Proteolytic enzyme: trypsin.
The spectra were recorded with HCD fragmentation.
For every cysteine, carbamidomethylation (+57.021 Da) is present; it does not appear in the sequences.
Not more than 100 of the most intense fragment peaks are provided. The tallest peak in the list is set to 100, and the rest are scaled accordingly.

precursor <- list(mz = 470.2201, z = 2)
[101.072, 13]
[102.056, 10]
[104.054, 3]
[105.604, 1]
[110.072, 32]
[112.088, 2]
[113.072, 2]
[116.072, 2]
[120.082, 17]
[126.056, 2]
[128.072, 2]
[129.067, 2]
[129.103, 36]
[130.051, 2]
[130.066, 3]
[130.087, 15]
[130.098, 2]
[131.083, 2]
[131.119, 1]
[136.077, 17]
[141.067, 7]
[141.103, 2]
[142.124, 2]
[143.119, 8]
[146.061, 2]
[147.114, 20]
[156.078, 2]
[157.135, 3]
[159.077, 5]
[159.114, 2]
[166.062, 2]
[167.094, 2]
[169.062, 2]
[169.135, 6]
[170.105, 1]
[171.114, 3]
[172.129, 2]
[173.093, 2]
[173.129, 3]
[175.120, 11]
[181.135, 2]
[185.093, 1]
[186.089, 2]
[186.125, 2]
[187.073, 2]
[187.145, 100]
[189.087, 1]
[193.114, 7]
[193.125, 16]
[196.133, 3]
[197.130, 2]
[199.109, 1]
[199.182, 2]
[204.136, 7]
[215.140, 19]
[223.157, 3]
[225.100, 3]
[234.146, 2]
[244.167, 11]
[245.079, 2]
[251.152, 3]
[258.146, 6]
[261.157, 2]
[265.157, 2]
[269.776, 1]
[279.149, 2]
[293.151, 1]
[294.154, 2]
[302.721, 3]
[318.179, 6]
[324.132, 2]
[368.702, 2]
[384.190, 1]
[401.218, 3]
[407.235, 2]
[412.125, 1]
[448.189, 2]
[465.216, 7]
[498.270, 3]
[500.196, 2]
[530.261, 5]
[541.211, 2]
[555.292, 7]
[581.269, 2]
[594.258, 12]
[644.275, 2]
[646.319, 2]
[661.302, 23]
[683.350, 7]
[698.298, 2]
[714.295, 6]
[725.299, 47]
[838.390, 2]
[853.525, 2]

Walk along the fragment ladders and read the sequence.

Neutral mass 938.426 Da (precursor m/z 470.2201, 2+).

y-ion series, C-terminus onward, starting at 19.018 (water plus a proton):
y1 147.114: +128.096 = K
y2 204.136: +57.022 = G
y3 318.179: +114.043 = N
y4 465.216: +147.037 = M(+15.99)
y5 594.258: +129.042 = E
y6 725.299: +131.041 = M
y7 838.390: +113.091 = L/I
From: last y ion; to: whole peptide (MH+); difference: 101.04 = T

The assignment is TLMEM[+15.9949]NGK, and calculation gives its mass as 938.420 Da. Caveat: nothing in these steps tells L from I.

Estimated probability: 99%
Peaks accounted for: 147.114 -> y1, 204.136 -> y2, 318.179 -> y3, 465.216 -> y4, 594.258 -> y5, 725.299 -> y6, 838.390 -> y7, 215.140 -> b2, 129.103 -> y1-H2O, 130.087 -> y1-NH3, 186.125 -> y2-H2O, 401.218 -> y4-CH4SO, 448.189 -> y4-NH3, 530.261 -> y5-CH4SO, 661.302 -> y6-CH4SO, 197.130 -> b2-H2O, 187.145 -> a2, 102.056 -> E immonium, 104.054 -> M immonium